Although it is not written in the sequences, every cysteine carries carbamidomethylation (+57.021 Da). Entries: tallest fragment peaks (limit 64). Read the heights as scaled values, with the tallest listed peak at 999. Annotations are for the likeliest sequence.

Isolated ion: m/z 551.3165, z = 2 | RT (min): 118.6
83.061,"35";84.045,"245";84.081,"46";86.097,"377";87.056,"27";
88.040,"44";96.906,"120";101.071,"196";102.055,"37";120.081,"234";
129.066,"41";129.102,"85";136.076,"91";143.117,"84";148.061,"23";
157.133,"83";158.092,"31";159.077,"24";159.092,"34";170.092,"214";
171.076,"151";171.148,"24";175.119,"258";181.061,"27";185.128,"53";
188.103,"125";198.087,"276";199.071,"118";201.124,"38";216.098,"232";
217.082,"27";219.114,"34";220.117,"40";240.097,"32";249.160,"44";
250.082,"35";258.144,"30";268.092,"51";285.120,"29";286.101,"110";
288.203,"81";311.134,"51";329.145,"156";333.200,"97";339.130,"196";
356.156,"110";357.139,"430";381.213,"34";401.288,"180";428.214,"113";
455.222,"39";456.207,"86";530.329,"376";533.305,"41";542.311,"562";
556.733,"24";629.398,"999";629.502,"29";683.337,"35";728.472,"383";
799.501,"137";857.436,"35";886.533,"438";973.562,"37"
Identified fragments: 175.119 (y1+) | 288.203 (y2+) | 401.288 (y3+) | 530.329 (y4+) | 629.398 (y5+) | 728.472 (y6+) | 799.501 (y7+) | 886.533 (y8+) | 973.562 (y9+) | 216.098 (b2+) | 158.092 (y1-NH3+) | 198.087 (b2-H2O+) | 199.071 (b2-NH3+) | 285.120 (b3-H2O+) | 286.101 (b3-NH3+) | 356.156 (b4-H2O+) | 357.139 (b4-NH3+) | 455.222 (b5-H2O+) | 456.207 (b5-NH3+) | 683.337 (b7-H2O+) | 101.071 (a1+) | 188.103 (a2+) | 542.311 (prec-H2O++) | 159.077 (int. SA) | 258.144 (int. SAV) | 84.045 (immonium E-H2O) | 86.097 (immonium L/I) | 102.055 (immonium E)
Candidate peptides:
1) QSSAVVELLR	0.99
Mods: none; Elemental formula: C47H84N14O16; Calculated mass: 1100.6190 Da; Backbone bonds with an ion: 9 of 9; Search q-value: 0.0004; Measured neutral mass: 1100.618 Da

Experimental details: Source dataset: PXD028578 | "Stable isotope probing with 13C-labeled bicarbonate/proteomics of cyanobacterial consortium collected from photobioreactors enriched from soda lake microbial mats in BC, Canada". Material from Phormidium sp. OSCR was analysed. The sample: material: cell pellet; treatment: 13C-bicarbonate (2% 13C); setting: stirred photobioreactor, 16:8 h light:dark. The digestion used trypsin. How were the spectra acquired? On Q Exactive, using HCD.